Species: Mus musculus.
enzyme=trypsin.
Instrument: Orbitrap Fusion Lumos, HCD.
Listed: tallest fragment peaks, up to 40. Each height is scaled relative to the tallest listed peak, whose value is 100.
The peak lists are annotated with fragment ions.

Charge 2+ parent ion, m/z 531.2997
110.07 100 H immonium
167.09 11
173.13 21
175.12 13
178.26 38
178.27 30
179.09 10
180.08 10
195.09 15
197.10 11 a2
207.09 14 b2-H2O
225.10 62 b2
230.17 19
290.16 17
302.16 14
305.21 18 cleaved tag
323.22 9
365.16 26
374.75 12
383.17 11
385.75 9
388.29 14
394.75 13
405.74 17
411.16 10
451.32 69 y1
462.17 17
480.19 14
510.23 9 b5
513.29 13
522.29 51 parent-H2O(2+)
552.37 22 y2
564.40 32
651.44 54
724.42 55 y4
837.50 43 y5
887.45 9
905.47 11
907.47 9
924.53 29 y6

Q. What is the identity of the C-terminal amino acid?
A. K, lysine.

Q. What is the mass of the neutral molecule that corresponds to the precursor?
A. The calculation (m/z − 1.00728) × 2 returns 1060.585 Da.

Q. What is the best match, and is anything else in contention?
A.
1) HSIGDTK[TMTpro]: 98%

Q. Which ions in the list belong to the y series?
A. y1, y2, y4, y5 and y6.

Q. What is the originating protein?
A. Glutaminase kidney isoform, mitochondrial (Gls, D3Z7P3), residues 278 to 284.

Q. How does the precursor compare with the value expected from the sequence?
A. The calculated m/z equals 531.2992; accordingly, the error equals +1.0 ppm.